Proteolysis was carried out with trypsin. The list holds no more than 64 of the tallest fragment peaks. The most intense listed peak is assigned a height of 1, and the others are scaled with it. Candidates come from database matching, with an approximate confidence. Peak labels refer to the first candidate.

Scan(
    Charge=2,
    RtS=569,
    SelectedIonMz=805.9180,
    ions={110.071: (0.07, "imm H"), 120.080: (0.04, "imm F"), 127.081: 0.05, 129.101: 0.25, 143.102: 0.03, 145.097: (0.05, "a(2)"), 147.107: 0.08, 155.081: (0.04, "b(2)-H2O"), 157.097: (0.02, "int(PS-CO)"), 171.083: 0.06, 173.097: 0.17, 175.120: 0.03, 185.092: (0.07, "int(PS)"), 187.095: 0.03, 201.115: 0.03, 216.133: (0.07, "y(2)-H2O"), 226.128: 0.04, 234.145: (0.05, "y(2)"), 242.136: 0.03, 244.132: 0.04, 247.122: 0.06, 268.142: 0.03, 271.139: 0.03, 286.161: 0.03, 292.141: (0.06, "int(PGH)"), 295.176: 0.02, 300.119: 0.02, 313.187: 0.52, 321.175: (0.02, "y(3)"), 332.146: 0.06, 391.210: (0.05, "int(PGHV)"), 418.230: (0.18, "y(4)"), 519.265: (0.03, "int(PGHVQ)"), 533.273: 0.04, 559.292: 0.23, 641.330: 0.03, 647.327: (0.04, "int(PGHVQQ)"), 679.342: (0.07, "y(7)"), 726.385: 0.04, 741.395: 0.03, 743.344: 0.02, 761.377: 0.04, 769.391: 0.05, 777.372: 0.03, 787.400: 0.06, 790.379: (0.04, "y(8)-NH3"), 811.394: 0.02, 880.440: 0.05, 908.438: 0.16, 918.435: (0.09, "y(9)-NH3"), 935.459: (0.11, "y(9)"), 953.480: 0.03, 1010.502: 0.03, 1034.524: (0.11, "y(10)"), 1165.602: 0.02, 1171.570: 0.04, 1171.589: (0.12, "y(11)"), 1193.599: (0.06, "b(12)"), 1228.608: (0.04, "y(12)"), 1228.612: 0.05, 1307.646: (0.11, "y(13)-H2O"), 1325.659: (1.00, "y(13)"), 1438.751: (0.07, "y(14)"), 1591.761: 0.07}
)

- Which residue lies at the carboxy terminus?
  K, lysine.

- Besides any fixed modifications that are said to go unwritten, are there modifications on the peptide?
  None to report.

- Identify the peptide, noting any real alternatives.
  TAIPGHVQQGGFPSSK, 99%

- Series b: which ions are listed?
  b12.